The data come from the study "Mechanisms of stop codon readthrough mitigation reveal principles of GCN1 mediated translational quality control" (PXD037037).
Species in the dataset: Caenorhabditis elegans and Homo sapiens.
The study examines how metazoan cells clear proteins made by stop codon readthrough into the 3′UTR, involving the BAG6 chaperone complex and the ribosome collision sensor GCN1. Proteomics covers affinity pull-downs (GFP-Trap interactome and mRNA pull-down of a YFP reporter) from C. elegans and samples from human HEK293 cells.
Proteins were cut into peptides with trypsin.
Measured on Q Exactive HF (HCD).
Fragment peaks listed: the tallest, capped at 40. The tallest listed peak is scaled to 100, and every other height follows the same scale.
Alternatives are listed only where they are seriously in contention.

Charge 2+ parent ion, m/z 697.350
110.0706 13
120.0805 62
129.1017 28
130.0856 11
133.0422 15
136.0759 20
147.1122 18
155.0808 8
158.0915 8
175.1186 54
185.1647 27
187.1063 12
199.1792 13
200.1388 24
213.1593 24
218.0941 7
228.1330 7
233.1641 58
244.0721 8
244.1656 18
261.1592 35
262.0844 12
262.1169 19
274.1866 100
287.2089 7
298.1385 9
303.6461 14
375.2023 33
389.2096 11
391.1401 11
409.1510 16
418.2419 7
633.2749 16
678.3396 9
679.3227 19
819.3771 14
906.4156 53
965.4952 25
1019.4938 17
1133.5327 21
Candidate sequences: {"LFNLSK[Carboxymethyl]EDDVR": "likely, 75%"}
Observed mass: 1392.685 Da
Peak identities: F immonium (120.08) | y1-NH3 (158.09) | y1 (175.12) | int(NL-CO) (200.14) | int(NL) (228.13) | a2 (233.16) | b2 (261.16) | int(FN) (262.12) | y2 (274.19) | b3 (375.20) | y3 (389.21) | y5 (633.27) | y6 (819.38) | y7 (906.42) | y8 (1019.49) | y9 (1133.53)